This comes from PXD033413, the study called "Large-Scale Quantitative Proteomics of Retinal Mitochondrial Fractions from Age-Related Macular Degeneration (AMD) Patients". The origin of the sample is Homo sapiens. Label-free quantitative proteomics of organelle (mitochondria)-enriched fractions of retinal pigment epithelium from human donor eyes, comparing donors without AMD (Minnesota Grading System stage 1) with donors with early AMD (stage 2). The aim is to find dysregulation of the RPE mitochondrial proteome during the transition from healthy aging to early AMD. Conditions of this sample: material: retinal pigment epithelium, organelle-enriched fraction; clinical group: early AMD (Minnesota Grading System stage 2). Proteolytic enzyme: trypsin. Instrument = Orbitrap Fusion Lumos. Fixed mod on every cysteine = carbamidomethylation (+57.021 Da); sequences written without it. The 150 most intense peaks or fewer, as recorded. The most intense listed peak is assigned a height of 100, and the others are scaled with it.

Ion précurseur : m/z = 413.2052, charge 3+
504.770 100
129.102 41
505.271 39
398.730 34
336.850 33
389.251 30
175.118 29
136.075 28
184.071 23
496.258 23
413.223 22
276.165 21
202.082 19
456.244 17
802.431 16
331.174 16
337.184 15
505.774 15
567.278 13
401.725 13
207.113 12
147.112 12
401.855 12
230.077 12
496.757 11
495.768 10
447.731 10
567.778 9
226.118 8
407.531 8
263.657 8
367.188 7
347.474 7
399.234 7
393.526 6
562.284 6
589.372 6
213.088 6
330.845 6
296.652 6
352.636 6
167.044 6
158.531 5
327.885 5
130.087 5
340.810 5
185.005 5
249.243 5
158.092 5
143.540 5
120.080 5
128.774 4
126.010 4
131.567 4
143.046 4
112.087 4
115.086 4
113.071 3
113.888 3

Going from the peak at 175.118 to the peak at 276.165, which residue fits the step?
Here the gap is 101.047, a match for threonine (T) with its residue mass of 101.048.

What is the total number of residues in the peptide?
The peptide has 10 residues.

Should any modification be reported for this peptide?
Modifications to report: none.

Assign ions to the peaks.
m/z 112.087: imm(R-NH3)
m/z 158.092: y1-NH3+
m/z 175.118: y1+
m/z 202.082: a2+
m/z 213.088: internal DP
m/z 230.077: b2+
m/z 263.657: y4++
m/z 276.165: y2+
m/z 336.850: y8+++
m/z 337.184: y8+++ isotope
m/z 389.251: y3+
m/z 398.730: y6++
m/z 399.234: y6++ isotope
m/z 407.531: parent-NH3+++
m/z 447.731: y7-NH3++
m/z 456.244: y7++
m/z 495.768: y8-H2O++
m/z 496.258: y8-NH3++
m/z 496.757: y8-NH3++ isotope
m/z 504.770: y8++
m/z 505.271: y8++ isotope
m/z 505.774: y8++ 2nd isotope
m/z 562.284: y9++

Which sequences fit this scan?
NDPDRNHLTR
Posterior probability: 99%
Runners-up: -